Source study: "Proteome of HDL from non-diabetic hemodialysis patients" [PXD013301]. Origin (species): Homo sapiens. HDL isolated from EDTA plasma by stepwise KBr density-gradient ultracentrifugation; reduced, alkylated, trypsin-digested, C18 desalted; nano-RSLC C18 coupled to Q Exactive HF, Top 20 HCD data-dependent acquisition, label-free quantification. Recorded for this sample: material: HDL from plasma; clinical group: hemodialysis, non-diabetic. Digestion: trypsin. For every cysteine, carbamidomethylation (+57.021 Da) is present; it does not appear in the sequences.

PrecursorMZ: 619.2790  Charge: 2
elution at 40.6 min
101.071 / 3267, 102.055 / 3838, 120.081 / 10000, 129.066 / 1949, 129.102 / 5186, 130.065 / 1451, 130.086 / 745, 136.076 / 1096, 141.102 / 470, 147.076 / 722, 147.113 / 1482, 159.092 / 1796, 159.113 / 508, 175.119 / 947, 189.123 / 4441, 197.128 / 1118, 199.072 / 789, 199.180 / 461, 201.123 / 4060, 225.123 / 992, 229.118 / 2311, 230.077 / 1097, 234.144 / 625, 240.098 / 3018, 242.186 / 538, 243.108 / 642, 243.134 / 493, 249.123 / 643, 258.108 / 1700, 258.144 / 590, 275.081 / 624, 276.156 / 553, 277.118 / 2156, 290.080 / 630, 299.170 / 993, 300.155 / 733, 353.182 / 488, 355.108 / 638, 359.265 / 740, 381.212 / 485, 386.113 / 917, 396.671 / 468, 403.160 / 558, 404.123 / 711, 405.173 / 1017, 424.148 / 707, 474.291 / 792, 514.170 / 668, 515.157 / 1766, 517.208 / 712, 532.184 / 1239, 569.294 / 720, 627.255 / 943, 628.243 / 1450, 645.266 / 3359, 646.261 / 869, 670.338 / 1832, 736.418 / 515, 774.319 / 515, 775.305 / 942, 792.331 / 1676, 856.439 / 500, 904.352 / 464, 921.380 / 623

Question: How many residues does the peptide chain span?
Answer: The peptide has 10 residues.

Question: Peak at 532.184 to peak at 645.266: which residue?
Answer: Gap 113.082: leucine or isoleucine (L/I), residue mass 113.084.

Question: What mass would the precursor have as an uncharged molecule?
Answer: Multiplying (m/z − 1.00728) by 2 gives a neutral mass of 1236.543 Da.

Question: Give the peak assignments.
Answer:
189.123,y2 +LG
243.108,b2 +QN
532.184,b4 +CE
645.266,b5 +L
792.331,b6 +F
921.380,b7 +E
299.170,y3-H2O
300.155,y3-NH3
386.113,b3-NH3
514.170,b4-H2O
515.157,b4-NH3
627.255,b5-H2O
628.243,b5-NH3
774.319,b6-H2O
775.305,b6-NH3
904.352,b7-NH3
101.071,a1
404.123,NCE internal
405.173,FEQ internal
517.208,NCEL internal
102.055,imm E
120.081,imm F

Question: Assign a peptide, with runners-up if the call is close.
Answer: QNCELFEQLG
Estimated confidence: secure, 99%

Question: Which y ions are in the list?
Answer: y2.

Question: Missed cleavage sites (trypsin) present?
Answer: None were missed.

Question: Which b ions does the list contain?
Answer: b2, b4, b5, b6 and b7.

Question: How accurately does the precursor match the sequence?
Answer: We calculate m/z 619.2795, so the error is -0.8 ppm.